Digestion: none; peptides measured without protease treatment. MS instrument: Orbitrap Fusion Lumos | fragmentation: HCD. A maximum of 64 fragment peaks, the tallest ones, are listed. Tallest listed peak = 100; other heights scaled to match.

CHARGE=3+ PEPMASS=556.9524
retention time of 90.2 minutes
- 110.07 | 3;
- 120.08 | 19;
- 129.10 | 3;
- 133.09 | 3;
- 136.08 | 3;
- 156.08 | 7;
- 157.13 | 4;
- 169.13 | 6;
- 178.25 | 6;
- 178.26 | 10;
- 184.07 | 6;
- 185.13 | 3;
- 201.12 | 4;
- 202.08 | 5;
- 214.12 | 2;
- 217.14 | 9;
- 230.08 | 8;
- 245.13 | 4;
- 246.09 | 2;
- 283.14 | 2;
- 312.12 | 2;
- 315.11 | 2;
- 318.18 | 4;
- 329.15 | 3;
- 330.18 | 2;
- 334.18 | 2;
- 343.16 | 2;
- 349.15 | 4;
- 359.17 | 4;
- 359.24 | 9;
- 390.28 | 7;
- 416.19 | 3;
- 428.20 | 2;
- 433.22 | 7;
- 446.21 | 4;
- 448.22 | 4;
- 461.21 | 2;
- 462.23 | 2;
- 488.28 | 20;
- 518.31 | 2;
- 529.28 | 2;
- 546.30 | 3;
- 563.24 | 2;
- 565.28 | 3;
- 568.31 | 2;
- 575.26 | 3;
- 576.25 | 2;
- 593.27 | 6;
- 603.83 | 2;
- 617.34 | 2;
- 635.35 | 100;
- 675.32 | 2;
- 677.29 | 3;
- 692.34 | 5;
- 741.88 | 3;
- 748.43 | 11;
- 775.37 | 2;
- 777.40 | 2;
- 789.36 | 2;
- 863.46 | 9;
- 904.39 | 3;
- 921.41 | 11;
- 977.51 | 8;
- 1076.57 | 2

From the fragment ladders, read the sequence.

Precursor record: m/z 556.9524 | charge 3+ | neutral mass 1667.835 Da.

y series, reading in from the C-terminus, initial value water plus a proton (19.018):
y? 359.24: +340.22 = an unresolved gap
y? 488.28: +129.04 = E
y? 635.35: +147.07 = F
y? 748.43: +113.08 = L/I
y? 863.46: +115.03 = D
y? 977.51: +114.05 = N
y? 1076.57: +99.06 = V
From the final y ion to the whole peptide (MH+): 592.27 = an unresolved gap

With a proton (1.007) as the starting point, the b ladder from the N-terminus reads:
b2 245.13: +244.12 = possibly F + P, or L/I + M (order not shown)
b3 359.17: +114.04 = N
b4 446.21: +87.04 = S
b5 593.27: +147.06 = F
b6 692.34: +99.07 = V
b8 921.41: +229.07 = possibly D + N (order not shown)

From these steps alone: [gap 244.12]NSFVNDLFE[gap 340.22]. Each L may be isoleucine.

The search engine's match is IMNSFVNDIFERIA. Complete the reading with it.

244.12 Da is IM, whose residues add up to 244.125.
340.22 Da is RIA, whose residues add up to 340.222.
The whole peptide comes to 1667.834 Da, against 1667.835 measured.

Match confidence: firm, 99%
Annotation:
359.24 → y3
488.28 → y4
635.35 → y5
318.18 → y5++
748.43 → y6
863.46 → y7
977.51 → y8
1076.57 → y9
245.13 → b2
359.17 → b3
446.21 → b4
593.27 → b5
692.34 → b6
921.41 → b8
185.13 → y2-H2O
617.34 → y5-H2O
428.20 → b4-H2O
575.26 → b5-H2O
576.25 → b5-NH3
675.32 → b6-NH3
789.36 → b7-NH3
904.39 → b8-NH3
217.14 → a2
565.28 → a5
184.07 → NS-H2O internal
202.08 → NS internal
214.12 → VN internal
230.08 → ND internal
246.09 → MN internal
329.15 → VND internal
334.18 → SFV internal
343.16 → NDI internal
349.15 → NSF internal
433.22 → FER internal
448.22 → NSFV internal
546.30 → IFER internal
120.08 → immonium F